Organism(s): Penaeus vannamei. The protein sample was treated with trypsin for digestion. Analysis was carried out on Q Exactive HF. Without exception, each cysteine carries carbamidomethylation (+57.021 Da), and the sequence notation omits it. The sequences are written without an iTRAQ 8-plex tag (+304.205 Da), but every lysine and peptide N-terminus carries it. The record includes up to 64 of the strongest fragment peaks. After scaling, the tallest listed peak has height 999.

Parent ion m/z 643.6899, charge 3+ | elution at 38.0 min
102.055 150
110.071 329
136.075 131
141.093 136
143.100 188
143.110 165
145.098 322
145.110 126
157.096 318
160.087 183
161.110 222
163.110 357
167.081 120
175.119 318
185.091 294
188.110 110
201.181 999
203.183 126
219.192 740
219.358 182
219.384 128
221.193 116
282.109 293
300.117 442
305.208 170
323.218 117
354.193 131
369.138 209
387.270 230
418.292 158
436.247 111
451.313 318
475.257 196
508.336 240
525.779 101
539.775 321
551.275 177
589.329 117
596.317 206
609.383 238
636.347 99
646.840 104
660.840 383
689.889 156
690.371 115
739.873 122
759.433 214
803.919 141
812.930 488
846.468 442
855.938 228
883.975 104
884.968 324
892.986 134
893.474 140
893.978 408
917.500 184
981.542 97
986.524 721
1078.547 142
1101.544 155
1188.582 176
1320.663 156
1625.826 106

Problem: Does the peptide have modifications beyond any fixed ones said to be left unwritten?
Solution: None to report.

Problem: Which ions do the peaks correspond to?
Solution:
ion	m/z
imm E	102.055
b3++	354.193
b1+	436.247
y1+	451.313
b5++	475.257
y2+	508.336
b6++	539.775
b2+	551.275
b7++	596.317
y3+	609.383
b8++	660.840
y9++	689.889
b10++	739.873
b6+	1078.547
b8+	1320.663

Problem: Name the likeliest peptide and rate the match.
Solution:
1) MDRIEELETGK [0.99]

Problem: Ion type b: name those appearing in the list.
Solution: b1, b2, b3, b5, b6, b7, b8 and b10.